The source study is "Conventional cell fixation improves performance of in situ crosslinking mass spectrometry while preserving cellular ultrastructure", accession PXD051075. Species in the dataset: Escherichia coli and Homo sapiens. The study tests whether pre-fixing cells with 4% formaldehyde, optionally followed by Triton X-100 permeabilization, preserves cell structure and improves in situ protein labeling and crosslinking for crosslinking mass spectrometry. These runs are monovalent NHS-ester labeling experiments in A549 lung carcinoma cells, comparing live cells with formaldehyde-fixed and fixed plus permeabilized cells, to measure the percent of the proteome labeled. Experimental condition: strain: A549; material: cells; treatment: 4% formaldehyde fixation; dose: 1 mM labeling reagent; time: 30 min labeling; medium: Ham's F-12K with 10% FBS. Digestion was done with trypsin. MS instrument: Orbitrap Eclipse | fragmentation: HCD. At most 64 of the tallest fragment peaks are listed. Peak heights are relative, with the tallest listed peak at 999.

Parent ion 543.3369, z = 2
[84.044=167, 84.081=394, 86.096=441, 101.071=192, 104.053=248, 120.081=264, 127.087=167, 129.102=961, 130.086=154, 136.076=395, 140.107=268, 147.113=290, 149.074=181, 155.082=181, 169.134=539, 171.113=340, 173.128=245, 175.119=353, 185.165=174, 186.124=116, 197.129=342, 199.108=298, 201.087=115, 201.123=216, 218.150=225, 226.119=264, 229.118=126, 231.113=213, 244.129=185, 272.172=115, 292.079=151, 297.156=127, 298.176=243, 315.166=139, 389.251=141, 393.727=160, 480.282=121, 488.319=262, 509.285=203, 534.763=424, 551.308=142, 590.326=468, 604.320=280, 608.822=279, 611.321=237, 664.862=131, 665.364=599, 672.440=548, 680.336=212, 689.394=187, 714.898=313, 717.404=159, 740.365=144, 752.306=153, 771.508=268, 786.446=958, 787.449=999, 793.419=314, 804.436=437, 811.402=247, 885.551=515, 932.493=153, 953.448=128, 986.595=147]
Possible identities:
1. VTNVK(prop)VTLR (0.90)
Modifications: propionylation on K5 | Chemical formula: C48H88N14O14 | Monoisotopic mass: 1084.6604 Da | Error: -1.1 ppm | Intensity explained: 19% | Cleavages seen: 7 of 8 | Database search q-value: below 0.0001 | Species: Homo sapiens | Order not shown by the fragments: T7-L8
Peak annotations:
* 175.12 = y1
* 389.25 = y3
* 488.32 = y4
* 672.44 = y5
* 771.51 = y6
* 885.55 = y7
* 986.60 = y8
* 201.12 = b2
* 315.17 = b3
* 297.16 = b3-18
* 173.13 = a2
* 86.10 = immonium L/I